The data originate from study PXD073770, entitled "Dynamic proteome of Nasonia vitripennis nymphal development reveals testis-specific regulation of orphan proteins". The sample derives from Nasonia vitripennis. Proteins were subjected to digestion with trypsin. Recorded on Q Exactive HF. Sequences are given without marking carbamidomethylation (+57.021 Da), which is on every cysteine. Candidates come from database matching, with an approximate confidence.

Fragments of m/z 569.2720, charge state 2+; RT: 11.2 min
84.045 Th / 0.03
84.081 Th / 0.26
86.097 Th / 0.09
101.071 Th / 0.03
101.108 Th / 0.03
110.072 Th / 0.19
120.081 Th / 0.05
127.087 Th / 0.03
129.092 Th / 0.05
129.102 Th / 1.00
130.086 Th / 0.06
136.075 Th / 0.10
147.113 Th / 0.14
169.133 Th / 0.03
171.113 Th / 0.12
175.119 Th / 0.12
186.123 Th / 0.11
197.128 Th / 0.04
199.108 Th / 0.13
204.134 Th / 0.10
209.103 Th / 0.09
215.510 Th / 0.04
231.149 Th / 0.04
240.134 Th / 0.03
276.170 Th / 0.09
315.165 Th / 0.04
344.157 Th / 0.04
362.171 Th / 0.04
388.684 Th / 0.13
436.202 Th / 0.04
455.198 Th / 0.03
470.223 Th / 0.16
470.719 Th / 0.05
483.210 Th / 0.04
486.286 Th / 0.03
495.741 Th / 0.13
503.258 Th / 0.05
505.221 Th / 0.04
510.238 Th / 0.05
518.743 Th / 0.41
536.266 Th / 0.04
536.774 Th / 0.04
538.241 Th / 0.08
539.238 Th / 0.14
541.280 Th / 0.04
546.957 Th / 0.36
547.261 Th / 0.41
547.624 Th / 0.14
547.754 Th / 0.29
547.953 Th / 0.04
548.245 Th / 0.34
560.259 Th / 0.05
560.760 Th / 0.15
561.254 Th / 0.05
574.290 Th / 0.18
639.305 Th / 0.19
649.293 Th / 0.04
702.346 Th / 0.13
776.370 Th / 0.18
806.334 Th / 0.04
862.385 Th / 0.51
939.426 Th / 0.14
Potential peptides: {"TPYHGVEQGK and a sodium ion in place of a proton (+21.982 Da), position not fixed by the fragments": 0.90}
Measured neutral mass: 1136.529 Da
Assignments:
84.045  Q-NH3 immonium
84.081  K-NH3 immonium
101.071  Q immonium
101.108  K immonium
110.072  H immonium
129.102  y1-H2O
130.086  y1-NH3
136.075  Y immonium
147.113  y1
171.113  a2
186.123  y2-H2O
199.108  b2
204.134  y2
315.165  y3-NH3
344.157  b3-H2O
362.171  b3
388.684  y7²⁺
470.223  y8²⁺
483.210  y4
510.238  y9-NH3²⁺
518.743  y9²⁺
538.241  b5-H2O
560.259  parent-H2O²⁺
560.760  parent-NH3²⁺
639.305  y6
776.370  y7
806.334  b7
939.426  y8